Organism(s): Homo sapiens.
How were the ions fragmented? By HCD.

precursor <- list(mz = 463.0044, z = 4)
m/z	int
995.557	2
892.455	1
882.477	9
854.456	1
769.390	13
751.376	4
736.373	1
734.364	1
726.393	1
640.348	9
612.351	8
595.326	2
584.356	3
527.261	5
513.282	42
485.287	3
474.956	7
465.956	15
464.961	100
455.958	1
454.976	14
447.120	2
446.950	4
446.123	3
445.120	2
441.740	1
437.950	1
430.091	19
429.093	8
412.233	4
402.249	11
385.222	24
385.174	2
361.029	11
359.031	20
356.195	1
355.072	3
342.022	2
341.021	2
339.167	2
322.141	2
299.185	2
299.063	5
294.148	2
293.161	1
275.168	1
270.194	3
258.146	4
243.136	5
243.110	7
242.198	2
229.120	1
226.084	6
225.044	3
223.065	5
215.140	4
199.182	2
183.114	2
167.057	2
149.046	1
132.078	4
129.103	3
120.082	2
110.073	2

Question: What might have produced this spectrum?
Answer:
1. RIDQVNQLLELDHQK (99%)

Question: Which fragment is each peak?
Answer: 412.233 y3; 527.261 y4; 640.348 y5; 769.390 y6; 882.477 y7; 441.740 y7^2; 995.557 y8; 270.194 b2; 385.222 b3; 513.282 b4; 612.351 b5; 726.393 b6; 854.456 b7; 129.103 y1-H2O; 258.146 y2-NH3; 751.376 y6-H2O; 595.326 b5-NH3; 242.198 a2; 485.287 a4; 584.356 a5; 356.195 internal NQL; 110.073 imm H

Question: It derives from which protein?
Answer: COP9 signalosome complex subunit 2 (COPS2, P61201), residues 401 to 415.

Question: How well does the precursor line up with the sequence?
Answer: The m/z should be 463.0036 in theory, so the error is +1.7 ppm.